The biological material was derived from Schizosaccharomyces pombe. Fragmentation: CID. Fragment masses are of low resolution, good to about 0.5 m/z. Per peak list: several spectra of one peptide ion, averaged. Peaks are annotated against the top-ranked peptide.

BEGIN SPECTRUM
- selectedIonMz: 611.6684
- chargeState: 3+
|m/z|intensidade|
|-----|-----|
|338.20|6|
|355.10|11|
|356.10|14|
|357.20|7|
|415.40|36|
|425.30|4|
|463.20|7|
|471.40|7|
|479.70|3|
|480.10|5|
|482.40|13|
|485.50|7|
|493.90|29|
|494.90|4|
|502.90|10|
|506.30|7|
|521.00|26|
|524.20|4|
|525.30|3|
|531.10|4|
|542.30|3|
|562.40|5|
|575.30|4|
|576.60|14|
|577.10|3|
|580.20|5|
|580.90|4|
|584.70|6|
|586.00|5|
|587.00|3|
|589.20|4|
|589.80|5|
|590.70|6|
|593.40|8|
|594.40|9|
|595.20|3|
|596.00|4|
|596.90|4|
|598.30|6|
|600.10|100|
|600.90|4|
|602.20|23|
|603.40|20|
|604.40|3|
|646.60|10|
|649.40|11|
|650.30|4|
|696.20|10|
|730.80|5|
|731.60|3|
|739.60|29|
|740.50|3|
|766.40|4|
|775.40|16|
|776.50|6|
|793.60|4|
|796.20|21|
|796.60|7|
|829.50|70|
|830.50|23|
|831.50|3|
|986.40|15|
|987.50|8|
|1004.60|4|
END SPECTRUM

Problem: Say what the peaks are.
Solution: {"b3-H2O": 338.20, "b3": 356.10, "y7^2+": 415.40, "b9-H2O^2+": 493.90, "b9^2+": 502.90, "y4": 506.30, "y9^2+": 521.00, "b5": 542.30, "y11^2+": 646.60, "y12^2+": 696.20, "y13^2+": 739.60, "b7-H2O": 775.40, "y14^2+": 796.20, "y7": 829.50, "y7 isotope": 830.50, "b9": 1004.60}

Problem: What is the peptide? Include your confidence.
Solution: ELISVHNPNPEPVIFK, 99%

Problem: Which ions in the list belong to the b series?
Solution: b3, b5 and b9.

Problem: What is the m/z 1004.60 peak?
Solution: The signal at m/z 1004.60 is annotated b9: the first 9 residues (ELISVHNPN), charge 1+.

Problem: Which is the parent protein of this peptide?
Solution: Vesicle-associated membrane protein-associated protein scs2 (scs2, O60119), residues 21 to 36.